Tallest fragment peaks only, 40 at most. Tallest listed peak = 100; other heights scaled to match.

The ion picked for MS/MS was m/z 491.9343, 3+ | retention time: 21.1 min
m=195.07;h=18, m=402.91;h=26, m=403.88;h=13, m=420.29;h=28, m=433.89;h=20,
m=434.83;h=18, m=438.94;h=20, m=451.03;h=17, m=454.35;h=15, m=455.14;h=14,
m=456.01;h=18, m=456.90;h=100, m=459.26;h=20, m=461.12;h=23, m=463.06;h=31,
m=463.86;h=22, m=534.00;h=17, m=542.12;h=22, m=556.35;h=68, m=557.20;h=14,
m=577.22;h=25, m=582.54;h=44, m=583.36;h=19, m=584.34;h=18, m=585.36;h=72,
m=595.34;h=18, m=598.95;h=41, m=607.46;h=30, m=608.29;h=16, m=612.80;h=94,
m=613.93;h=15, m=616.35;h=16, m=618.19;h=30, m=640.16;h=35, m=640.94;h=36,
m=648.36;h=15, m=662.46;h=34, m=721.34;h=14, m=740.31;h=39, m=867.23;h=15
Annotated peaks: y5 at 607.46; y9++ at 582.54; y10++ at 640.16; b2 at 195.07; b7 at 867.23; b9++ at 556.35; b10++ at 612.80; b11++ at 662.46; y5 13C at 608.29
Putative peptide: GHDER(+6)EHPFLVK(+4)
Probability correct: 99%
Chemical formula: C59[13C]6H94[2H]4N20O19 | Calculated monoisotopic mass: 1472.7769 Da | Share of listed intensity explained: 31% | Backbone bonds with an ion: 6 of 11 | Organism: Homo sapiens | Neutral mass: 1472.781 Da

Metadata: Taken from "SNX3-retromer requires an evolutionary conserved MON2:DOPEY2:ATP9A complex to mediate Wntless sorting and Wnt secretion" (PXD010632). organism=Homo sapiens. SILAC-labelled (light/medium/heavy) RPE-1 cells lysed in NP40 buffer; GFP nanotrap immunoisolation; pooled beads eluted in LDS buffer; SDS-PAGE separation; LC-MS/MS on LTQ Orbitrap Velos. Conditions of this sample: strain: RPE-1; material: cell lysate; extract: GFP nanotrap immunoprecipitation; silac channels: GFP (light), GFP-SNX3 (medium), GFP-SNX12 (heavy). The digest was prepared with trypsin. The instrument in this experiment was LTQ Orbitrap Velos; ions were fragmented by CID. The fragment scans are low resolution (about ±0.5 m/z).